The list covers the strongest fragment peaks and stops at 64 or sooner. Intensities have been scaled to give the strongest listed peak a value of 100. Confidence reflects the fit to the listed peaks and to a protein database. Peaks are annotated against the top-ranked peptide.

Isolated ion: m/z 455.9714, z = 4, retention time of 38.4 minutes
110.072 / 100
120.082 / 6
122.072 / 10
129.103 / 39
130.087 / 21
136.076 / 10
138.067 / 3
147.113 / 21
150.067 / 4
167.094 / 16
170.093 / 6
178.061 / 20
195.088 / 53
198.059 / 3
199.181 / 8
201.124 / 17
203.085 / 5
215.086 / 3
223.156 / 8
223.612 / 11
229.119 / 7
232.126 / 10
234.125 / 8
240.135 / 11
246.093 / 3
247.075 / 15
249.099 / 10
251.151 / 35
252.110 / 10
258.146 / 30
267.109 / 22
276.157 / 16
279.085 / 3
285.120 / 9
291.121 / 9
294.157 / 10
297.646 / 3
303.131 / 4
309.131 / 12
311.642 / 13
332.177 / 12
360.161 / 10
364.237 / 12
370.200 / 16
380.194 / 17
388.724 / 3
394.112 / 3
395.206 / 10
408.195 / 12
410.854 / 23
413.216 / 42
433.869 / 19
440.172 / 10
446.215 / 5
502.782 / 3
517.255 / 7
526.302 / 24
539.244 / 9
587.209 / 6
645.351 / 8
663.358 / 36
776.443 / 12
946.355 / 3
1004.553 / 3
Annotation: 110.07: H immonium, 129.10: a2, 130.09: y1-NH3, 147.11: y1, 167.09: internal-GH-CO, 195.09: internal-GH, 201.12: internal-DL-CO, 223.16: internal-LH-CO, 229.12: internal-DL, 246.09: internal-NM, 249.10: internal-HE-H2O, 251.15: internal-LH, 252.11: internal-HN, 258.15: y2-H2O, 267.11: internal-HE, 276.16: y2, 279.09: internal-MM(ox), 294.16: b3, 309.13: internal-GHN, 364.24: internal-LLH, 380.19: internal-LHE, 388.72: y6(2+), 394.11: internal-MM(ox)D, 395.21: y3-H2O, 408.20: b4, 413.22: y3, 440.17: internal-GHNM, 502.78: y8(2+), 517.26: internal-HLHE, 526.30: y4, 539.24: b5, 645.35: y5-H2O, 663.36: y5, 776.44: y6, 1004.55: y8
Best candidate: VGHNMMM(ox)DLLHLHEK
Reliability: low, 50%
Could also be: VGHNMM(ox)MDLLHLHEK [low, 40%]
Protein match: Poly(A)-specific ribonuclease PNLDC1 (PNLDC1, Q8NA58)
Position in protein: 253-267
Organism: Homo sapiens

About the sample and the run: The origin of the sample is Homo sapiens. MS2 fragmentation method: HCD.